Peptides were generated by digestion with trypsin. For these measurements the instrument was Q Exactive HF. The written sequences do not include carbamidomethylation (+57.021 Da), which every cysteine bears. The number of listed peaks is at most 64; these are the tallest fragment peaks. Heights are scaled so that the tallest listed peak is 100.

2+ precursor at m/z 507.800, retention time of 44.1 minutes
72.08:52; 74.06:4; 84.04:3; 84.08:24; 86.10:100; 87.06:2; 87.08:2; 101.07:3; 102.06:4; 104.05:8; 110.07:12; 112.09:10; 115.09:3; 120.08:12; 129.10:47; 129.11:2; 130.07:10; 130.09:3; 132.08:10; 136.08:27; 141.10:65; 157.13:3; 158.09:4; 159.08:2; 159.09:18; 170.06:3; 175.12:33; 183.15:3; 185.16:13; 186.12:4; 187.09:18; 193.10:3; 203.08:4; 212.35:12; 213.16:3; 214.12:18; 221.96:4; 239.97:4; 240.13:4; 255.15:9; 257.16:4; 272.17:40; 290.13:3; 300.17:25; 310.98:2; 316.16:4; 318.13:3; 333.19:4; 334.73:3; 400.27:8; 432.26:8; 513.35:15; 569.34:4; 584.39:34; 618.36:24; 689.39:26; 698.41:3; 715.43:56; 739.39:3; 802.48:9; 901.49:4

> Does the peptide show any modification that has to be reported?
Nope.

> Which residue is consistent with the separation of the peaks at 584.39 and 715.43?
The gap is 131.04, which matches methionine (M), residue mass 131.04.

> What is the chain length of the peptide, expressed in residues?
Length: 8 residues.

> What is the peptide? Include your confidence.
LWMALKPR, 0.99

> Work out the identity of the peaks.
86.10 is Imm-L/I, 715.43 is y6, 272.17 is y2, 584.39 is y5, 175.12 is y1, 300.17 is b2, 84.08 is Imm-K-NH3, 159.09 is Imm-W, 513.35 is y4, 112.09 is Imm-R-NH3, 255.15 is y2-NH3, 400.27 is y3, 104.05 is Imm-M, 158.09 is y1-NH3, 203.08 is int(MA), 290.13 is int(WM-CO), 318.13 is int(WM), 698.41 is y6-NH3, 129.11 is Imm-R

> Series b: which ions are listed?
b2.